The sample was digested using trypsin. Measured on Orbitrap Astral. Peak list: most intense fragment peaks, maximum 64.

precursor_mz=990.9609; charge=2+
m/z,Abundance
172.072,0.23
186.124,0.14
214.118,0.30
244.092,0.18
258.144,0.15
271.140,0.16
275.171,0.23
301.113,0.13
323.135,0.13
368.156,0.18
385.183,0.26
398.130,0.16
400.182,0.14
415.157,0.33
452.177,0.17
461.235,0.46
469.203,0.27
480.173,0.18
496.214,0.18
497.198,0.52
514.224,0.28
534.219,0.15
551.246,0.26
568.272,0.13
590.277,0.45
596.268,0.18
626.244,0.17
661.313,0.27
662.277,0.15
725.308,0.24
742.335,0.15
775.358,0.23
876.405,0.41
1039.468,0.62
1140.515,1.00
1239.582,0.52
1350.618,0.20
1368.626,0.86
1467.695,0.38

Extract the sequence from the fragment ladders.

The neutral mass of the precursor (m/z 990.9609, 2+) is 1979.907 Da.

The y ladder begins at 19.018 (water plus a proton) and is read from the C-terminus:
y2 275.171: +256.153 = perhaps K + Q (order unknown)
y(n) 461.235: +186.064 = perhaps W, or A + D, or E + G (order unknown)
y(n) 590.277: +129.042 = E
y(n) 661.313: +71.036 = A
y(n) 775.358: +114.045 = N
y(n) 876.405: +101.047 = T
y(n) 1039.468: +163.063 = Y
y(n) 1140.515: +101.047 = T
y(n) 1239.582: +99.067 = V
y(n) 1368.626: +129.044 = E
y(n) 1467.695: +99.069 = V
Whole peptide (MH+) minus the last y ion: 513.22 = a stretch of undetermined residues

Beginning at a proton (1.007), read the b ions from the N-terminus:
b2 214.118: +213.111 = perhaps G + R, or N + V (order unknown)
b3 271.140: +57.022 = G
b4 385.183: +114.043 = N
b5 514.224: +129.041 = E
b7 742.335: +228.111 = perhaps D + L/I, or E + V, or M + P (order unknown)

From these steps alone: (213.111 Da)GNEVEVTYTNAE(186.064 Da)(256.153 Da).

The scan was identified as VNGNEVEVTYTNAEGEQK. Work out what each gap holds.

The gap of 213.111 is VN, calculated 213.111.
The gap of 186.064 is GE, calculated 186.064.
The gap of 256.153 is QK, calculated 256.154.
Peptide mass: 1979.907 Da (calculated).

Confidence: near certain, 99%
Fragment matches: 172.072 (internal NG), 186.124 (a2), 214.118 (b2), 244.092 (internal NE), 258.144 (y2-NH3), 271.140 (b3), 275.171 (y2), 301.113 (internal GNE), 368.156 (b4-NH3), 385.183 (b4), 400.182 (internal GNEV), 415.157 (internal NGNE), 461.235 (y4), 496.214 (b5-H2O), 497.198 (b5-NH3), 514.224 (b5), 590.277 (y5), 596.268 (b6-NH3), 661.313 (y6), 725.308 (b7-NH3), 742.335 (b7), 775.358 (y7), 876.405 (y8), 1039.468 (y9), 1140.515 (y10), 1239.582 (y11), 1350.618 (y12-H2O), 1368.626 (y12), 1467.695 (y13)